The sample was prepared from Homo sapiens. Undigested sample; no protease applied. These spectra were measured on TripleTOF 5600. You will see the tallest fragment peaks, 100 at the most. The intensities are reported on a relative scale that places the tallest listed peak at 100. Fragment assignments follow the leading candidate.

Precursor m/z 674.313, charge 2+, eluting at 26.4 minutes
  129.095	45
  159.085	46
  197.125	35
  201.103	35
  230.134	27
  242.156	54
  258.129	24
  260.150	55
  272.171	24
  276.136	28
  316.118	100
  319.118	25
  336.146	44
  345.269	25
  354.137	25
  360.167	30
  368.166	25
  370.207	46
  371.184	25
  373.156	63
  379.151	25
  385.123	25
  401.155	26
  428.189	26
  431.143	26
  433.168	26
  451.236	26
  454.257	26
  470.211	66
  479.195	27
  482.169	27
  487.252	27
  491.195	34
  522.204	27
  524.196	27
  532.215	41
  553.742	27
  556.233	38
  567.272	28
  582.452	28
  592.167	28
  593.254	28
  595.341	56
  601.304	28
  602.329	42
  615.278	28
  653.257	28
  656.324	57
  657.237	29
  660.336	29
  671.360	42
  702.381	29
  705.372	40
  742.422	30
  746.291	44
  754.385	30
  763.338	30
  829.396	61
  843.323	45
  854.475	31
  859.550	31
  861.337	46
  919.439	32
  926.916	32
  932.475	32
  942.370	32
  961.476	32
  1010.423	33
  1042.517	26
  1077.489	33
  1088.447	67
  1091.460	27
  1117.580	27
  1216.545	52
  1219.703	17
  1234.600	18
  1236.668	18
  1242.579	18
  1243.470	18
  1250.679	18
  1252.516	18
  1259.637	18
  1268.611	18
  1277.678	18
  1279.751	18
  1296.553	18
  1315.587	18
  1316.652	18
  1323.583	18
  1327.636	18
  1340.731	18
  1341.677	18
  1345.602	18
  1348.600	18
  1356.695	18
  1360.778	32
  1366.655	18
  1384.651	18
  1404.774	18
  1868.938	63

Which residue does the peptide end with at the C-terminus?
It is leucine or isoleucine (L/I).

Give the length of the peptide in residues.
12 amino acid residues.

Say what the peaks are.
602.33 = y(5), 919.44 = y(8), 316.12 = b(3), 615.28 = b(6), 746.29 = b(7), 861.34 = b(8), 1088.45 = b(10), 1216.55 = b(11), 242.16 = y(2)-H2O, 371.18 = y(3)-NH3, 843.32 = b(8)-H2O, 942.37 = b(9)-H2O, 159.09 = a(2)

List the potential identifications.
* GEEIDAMDVQQL (0.99)

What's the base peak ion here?
The identity of the m/z 316.118 peak is b(3): the first 3 residues (GEE), charge 1+.